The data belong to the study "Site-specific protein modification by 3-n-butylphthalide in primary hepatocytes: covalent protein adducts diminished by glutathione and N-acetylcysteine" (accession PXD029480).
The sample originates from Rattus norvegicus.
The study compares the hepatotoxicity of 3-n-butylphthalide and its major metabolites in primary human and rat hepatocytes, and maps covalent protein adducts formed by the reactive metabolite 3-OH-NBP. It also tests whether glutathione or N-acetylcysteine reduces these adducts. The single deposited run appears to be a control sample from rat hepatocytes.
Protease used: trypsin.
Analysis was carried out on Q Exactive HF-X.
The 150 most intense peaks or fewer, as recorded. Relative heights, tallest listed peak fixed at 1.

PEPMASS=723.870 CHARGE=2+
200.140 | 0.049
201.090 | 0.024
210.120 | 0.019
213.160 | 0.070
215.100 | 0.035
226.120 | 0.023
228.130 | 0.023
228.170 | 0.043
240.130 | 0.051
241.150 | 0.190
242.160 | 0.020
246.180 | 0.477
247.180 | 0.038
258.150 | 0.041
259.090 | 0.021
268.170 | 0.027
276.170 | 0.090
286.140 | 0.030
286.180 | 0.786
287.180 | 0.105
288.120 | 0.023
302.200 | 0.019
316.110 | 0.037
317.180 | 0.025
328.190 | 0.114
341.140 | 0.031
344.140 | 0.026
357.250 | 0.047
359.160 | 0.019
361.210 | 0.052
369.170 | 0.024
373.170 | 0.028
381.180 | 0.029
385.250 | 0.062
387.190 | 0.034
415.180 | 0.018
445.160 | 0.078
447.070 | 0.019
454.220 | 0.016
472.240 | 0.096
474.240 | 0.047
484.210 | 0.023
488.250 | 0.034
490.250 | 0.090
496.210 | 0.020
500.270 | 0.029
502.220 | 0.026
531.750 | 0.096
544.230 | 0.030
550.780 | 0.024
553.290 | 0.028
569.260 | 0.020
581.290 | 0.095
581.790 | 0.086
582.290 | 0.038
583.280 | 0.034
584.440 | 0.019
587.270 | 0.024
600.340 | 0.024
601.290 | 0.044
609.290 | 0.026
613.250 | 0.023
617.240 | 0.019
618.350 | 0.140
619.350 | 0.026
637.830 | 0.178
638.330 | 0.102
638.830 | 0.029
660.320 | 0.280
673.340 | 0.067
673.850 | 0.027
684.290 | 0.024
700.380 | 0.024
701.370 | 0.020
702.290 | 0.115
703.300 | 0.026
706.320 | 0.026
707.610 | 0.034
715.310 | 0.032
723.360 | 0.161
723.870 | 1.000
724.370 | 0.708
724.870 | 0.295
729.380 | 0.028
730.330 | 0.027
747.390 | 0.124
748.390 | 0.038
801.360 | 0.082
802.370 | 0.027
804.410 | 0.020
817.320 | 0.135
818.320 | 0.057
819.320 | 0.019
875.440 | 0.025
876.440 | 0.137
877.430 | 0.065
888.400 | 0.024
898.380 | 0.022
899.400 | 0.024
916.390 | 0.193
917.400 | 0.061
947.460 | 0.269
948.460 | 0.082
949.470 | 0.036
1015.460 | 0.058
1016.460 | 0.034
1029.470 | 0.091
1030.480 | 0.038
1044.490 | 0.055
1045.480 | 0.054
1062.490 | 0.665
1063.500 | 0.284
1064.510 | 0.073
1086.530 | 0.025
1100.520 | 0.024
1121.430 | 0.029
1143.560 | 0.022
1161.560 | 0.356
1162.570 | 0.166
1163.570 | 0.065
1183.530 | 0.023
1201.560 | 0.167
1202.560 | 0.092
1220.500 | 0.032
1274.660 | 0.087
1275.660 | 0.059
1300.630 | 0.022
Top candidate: TALVDAEEKEDVK
Confidence: 99%
Mods: none
Formula: C61H103N15O25
Theoretical neutral mass: 1445.7250 Da
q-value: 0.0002
Taxon: Rattus norvegicus
Neutral mass: 1445.725 Da
Residues whose order the peaks leave open: none
Matched peaks: int LV 213.160; y2-18 228.170; y2 246.180; b3-18 268.170; int VDA 286.140; b3 286.180; int LVD 328.190; a4 357.250; y3 361.210; int KED 373.170; b4 385.250; int EEK 387.190; int VDAE 415.180; int DAEE 445.160; y4-18 472.240; y8^2 474.240; y4 490.250; b5 500.270; y9^2 531.750; b6-18 553.290; y10^2 581.290; y10^2+i 581.790; y10^2+2i 582.290; y5-18 600.340; b11^2 601.290; y5 618.350; y5+i 619.350; y11^2 637.830; y11^2+i 638.330; y11^2+2i 638.830; y12^2 673.340; precursor^2 723.870; precursor^2+i 724.370; precursor^2+2i 724.870; y6-18 729.380; y6 747.390; y6+i 748.390; y7 876.440; y8 947.460; y8+i 948.460; y8+2i 949.470; y9-18 1044.490; y9-17 1045.480; y9 1062.490; y9+i 1063.500; y9+2i 1064.510; b10 1086.530; y10-18 1143.560; y10 1161.560; y10+i 1162.570; y10+2i 1163.570; b11-18 1183.530; b11 1201.560; b11+i 1202.560; y11 1274.660; y11+i 1275.660; b12 1300.630